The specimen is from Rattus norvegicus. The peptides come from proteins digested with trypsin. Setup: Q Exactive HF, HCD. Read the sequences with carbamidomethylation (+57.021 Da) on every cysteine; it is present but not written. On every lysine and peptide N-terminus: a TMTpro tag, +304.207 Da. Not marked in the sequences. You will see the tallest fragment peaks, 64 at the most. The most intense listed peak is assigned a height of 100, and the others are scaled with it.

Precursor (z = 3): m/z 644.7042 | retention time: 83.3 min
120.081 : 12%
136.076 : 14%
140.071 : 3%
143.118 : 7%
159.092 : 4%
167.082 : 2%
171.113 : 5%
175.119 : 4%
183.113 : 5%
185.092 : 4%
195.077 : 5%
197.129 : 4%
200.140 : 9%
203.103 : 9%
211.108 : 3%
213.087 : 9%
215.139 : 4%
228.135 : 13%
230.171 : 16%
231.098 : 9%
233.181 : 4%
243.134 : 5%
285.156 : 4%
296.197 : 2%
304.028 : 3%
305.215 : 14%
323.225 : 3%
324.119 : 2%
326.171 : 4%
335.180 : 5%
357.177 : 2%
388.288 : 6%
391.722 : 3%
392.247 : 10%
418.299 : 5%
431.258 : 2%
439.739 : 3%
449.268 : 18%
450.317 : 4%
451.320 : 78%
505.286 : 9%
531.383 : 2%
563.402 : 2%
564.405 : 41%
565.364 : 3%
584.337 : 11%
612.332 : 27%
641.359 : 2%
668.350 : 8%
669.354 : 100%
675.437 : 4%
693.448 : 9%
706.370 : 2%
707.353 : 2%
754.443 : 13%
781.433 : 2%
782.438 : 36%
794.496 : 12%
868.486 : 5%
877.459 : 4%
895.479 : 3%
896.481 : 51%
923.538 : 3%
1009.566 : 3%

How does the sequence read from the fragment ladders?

Given a precursor m/z of 644.7042 and a charge of 3+, the neutral mass equals 1931.091 Da.

y series, C-terminal residue first, counted from water plus a proton (19.018):
y1 451.320: +432.302 = K(+304.21)
y2 564.405: +113.085 = L/I
y3 693.448: +129.043 = E
y4 794.496: +101.048 = T
y5 923.538: +129.042 = E
From the final y ion to the whole peptide (MH+): 1008.56 = a gap (residues unknown)

The b-ion series, read from the N-terminus, with a start of 1.007 (one proton):
b1 392.247: +391.240 = S with the terminal +304.21
b2 449.268: +57.021 = G
b3 612.332: +163.064 = Y
b4 669.354: +57.022 = G
b5 782.438: +113.084 = L/I
b6 896.481: +114.043 = N
b7 1009.566: +113.085 = L/I

matched_peptide = SGYGLNLETELK; calculated_mass = 1931.086 Da. The ladders do not distinguish L from I.

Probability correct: 0.99
Annotated peaks: Y immonium (136.076), internal GL-28 (143.118), internal GL (171.113), internal LN-28 (200.140), internal ET-28 (203.103), internal ET-18 (213.087), internal LE-28 (215.139), internal LN (228.135), internal ET (231.098), internal LE (243.134), internal GLN (285.156), cleaved tag (305.215), internal NLE (357.177), b1 (392.247), b2-18 (431.258), b2 (449.268), y1 (451.320), y2 (564.405), a3 (584.337), b3 (612.332), a4 (641.359), b4 (669.354), y3-18 (675.437), y3 (693.448), a5 (754.443), b5 (782.438), y4 (794.496), a6 (868.486), b6 (896.481), y5 (923.538), b7 (1009.566)